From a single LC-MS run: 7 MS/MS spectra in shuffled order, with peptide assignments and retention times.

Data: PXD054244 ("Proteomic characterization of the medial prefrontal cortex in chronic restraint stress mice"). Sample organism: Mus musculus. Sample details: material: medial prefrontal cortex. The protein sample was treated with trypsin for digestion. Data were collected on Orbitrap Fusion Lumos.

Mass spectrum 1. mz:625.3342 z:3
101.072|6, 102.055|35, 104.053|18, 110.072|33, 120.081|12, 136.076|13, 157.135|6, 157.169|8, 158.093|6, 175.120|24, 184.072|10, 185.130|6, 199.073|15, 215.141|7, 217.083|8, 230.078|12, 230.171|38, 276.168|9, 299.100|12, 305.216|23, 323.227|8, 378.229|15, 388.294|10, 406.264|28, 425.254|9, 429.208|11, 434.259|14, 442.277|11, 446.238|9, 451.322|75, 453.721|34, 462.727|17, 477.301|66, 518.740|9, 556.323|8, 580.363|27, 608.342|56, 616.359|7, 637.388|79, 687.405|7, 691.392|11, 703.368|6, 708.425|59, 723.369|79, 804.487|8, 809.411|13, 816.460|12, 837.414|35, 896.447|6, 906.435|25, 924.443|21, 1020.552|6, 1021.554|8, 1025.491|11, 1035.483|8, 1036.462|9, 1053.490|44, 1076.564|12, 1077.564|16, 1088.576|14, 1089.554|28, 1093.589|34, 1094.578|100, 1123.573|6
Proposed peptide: (tmtpro)-TAMDNSEIAGEK(tmtpro), probability 99%
Fragment annotation:
102.055: immonium E
104.053: immonium M
157.135: internal-IA-CO
185.130: internal-IA
199.073: internal-SE-H2O
217.083: internal-SE
230.078: internal-DN
305.216: cleaved tag
406.264: b_1+
451.322: y_1+
477.301: b_2+
580.363: y_2+
608.342: b_3+
637.388: y_3+
691.392: y_4-NH3+
708.425: y_4+
723.369: b_4+
804.487: y_5-NH3+
837.414: b_5+
896.447: a_6+
906.435: b_6-H2O+
924.443: b_6+
1020.552: y_7-NH3+
1025.491: a_7+
1035.483: b_7-H2O+
1036.462: b_7-NH3+
1053.490: b_7+
Recorded at 29.6 min

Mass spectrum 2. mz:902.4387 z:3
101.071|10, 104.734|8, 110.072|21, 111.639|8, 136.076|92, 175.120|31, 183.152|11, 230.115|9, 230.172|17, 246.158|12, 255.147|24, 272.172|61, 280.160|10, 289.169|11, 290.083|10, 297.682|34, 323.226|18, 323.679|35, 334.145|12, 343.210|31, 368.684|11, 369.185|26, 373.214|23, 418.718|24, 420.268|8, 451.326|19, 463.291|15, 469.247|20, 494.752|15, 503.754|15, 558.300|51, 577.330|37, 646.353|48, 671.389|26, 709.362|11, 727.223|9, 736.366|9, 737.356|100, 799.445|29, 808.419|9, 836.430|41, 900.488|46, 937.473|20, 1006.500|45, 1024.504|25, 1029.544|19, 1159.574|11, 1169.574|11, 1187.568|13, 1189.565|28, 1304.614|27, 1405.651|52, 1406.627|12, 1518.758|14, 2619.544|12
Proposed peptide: (tmtpro)-GTNC(cam)VTSYLTDC(cam)ETQLSQAPR, probability 99%
Fragment annotation:
101.071: immonium Q
136.076: immonium Y
175.120: y_1+
230.115: internal-TQ
255.147: y_2-NH3+
272.172: y_2+
290.083: internal-C(cam)E
343.210: y_3+
463.291: b_2+
558.300: y_5+
577.330: b_3+
671.389: y_6+
709.362: a_4+
737.356: b_4+
799.445: y_7+
836.430: b_5+
900.488: y_8+
937.473: b_6+
1006.500: b_7-H2O+
1024.504: b_7+
1029.544: y_9+
1159.574: a_8+
1169.574: b_8-H2O+
1187.568: b_8+
1189.565: y_10+
1304.614: y_11+
1405.651: y_12+
Recorded at 46.5 min

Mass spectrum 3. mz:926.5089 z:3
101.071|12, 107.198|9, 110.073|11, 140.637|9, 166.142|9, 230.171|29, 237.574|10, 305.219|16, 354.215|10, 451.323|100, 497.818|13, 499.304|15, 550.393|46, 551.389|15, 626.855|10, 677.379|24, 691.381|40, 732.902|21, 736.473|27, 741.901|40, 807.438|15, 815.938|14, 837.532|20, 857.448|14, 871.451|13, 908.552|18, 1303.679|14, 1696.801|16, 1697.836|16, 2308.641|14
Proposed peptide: (tmtpro)-K(tmtpro)QEEEETMQQATWVK(tmtpro), probability 99%
Fragment annotation:
101.071: immonium Q
305.219: cleaved tag
451.323: y_1+
497.818: b_3++
550.393: y_2+
626.855: b_5++
691.381: b_6++
732.902: b_7-H2O++
736.473: y_3+
741.901: b_7++
807.438: b_8++
837.532: y_4+
871.451: b_9++
908.552: y_5+
Recorded at 35.7 min

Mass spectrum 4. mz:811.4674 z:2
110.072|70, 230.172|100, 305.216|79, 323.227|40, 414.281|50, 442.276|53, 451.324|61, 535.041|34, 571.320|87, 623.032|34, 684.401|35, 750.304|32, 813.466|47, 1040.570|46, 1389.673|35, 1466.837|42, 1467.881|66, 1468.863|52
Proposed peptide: (tmtpro)-HELQVEMK(tmtpro), probability 98%
Fragment annotation:
110.072: immonium H
305.216: cleaved tag
414.281: a_1+
442.276: b_1+
451.324: y_1+
571.320: b_2+
684.401: b_3+
1040.570: b_6+
Recorded at 28.8 min

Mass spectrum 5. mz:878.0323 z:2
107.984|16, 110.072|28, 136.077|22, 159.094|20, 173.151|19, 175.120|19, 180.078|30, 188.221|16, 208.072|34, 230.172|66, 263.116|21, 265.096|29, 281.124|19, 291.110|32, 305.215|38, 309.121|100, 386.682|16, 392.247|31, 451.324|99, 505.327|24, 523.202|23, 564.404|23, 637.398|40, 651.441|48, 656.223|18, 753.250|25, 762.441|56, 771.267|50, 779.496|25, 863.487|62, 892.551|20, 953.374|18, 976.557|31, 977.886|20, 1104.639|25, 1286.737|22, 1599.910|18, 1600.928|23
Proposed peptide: (tmtpro)-SLQETIQSLK(tmtpro), probability 99%
Fragment annotation:
305.215: cleaved tag
392.247: b_1+
451.324: y_1+
505.327: b_2+
564.404: y_2+
651.441: y_3+
762.441: b_4+
779.496: y_4+
863.487: b_5+
976.557: b_6+
1104.639: b_7+
1286.737: b_9-H2O+
Recorded at 47.2 min

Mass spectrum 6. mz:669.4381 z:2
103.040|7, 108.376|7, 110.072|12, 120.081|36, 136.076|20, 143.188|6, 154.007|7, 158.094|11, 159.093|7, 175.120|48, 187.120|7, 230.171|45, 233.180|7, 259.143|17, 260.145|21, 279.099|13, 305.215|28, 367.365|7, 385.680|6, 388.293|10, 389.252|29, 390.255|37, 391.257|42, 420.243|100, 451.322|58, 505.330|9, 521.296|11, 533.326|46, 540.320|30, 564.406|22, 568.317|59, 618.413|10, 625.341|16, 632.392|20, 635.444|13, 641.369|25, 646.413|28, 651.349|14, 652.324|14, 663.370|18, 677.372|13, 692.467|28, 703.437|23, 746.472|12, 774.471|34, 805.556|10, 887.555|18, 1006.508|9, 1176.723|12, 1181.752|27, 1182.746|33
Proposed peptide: (tmtpro)-DLLGALK(tmtpro), probability 98%
Fragment annotation:
305.215: cleaved tag
420.243: b_1+
451.322: y_1+
505.330: a_2+
533.326: b_2+
564.406: y_2+
618.413: a_3+
635.444: y_3+
646.413: b_3+
692.467: y_4+
703.437: b_4+
746.472: a_5+
774.471: b_5+
805.556: y_5+
887.555: b_6+
Recorded at 46.4 min

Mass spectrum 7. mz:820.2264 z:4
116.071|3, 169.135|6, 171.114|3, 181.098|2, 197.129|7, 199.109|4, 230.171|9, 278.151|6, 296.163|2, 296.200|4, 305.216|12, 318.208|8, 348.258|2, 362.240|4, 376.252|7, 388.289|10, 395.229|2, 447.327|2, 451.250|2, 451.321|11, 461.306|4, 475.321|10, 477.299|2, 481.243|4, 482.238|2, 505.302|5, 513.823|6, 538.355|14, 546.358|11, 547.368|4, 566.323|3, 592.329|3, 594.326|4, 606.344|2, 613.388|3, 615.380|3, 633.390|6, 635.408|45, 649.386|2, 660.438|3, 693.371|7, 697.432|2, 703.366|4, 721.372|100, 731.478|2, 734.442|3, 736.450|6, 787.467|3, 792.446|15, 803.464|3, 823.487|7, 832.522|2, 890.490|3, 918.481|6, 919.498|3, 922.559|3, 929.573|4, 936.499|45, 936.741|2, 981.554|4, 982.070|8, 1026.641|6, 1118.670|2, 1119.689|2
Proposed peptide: (tmtpro)-GIASTSDPPTANIK(tmtpro)PTPVVSTPSK(tmtpro), probability 99%
Fragment annotation:
278.151: internal-PPT-H2O
296.163: internal-PPT
296.200: internal-PVV
305.216: cleaved tag
318.208: y_3++
362.240: b_1+
395.229: internal-PTPV
447.327: a_2+
451.321: y_1+
475.321: b_2+
481.243: internal-PPTAN
538.355: y_2+
546.358: b_3+
594.326: internal-PPTANI
615.380: b_4-H2O+
633.390: b_4+
635.408: y_3+
660.438: internal-NIK(tmtpro)
731.478: internal-ANIK(tmtpro)
734.442: b_5+
736.450: y_4+
803.464: b_6-H2O+
823.487: y_5+
918.481: b_7-H2O+
922.559: y_6+
929.573: internal-PTANIK(tmtpro)
936.499: b_7+
981.554: b_14++
1118.670: y_8+
Recorded at 34.2 min